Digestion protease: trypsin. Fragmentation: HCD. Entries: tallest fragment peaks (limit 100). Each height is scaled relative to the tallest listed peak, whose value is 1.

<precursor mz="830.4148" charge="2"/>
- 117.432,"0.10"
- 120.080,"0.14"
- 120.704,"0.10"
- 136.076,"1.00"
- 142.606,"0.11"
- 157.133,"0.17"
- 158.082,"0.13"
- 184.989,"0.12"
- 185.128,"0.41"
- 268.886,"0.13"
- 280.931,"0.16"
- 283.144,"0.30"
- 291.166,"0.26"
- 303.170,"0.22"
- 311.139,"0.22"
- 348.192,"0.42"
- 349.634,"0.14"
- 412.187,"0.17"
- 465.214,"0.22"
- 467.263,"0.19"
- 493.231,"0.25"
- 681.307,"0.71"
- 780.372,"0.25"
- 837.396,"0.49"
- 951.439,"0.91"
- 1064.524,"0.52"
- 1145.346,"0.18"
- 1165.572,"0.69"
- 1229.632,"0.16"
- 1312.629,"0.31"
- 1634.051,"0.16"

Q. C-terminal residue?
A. K, lysine.

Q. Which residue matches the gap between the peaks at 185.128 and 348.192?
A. The distance between the peaks is 163.064, which fits the residue mass of tyrosine (Y), 163.063.

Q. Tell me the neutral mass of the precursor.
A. Multiplying (m/z − 1.00728) by 2 gives a neutral mass of 1658.815 Da.

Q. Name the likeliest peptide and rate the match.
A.
1. IAYFTINGVSTSDSGK	99%

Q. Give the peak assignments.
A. 120.080 = imm(F), 136.076 = imm(Y), 157.133 = a2, 185.128 = b2, 283.144 = internal YF-CO, 291.166 = y3, 311.139 = internal YF, 348.192 = b3, 412.187 = internal YFT, 493.231 = y5, 681.307 = y7, 780.372 = y8, 837.396 = y9, 951.439 = y10, 1064.524 = y11, 1165.572 = y12, 1312.629 = y13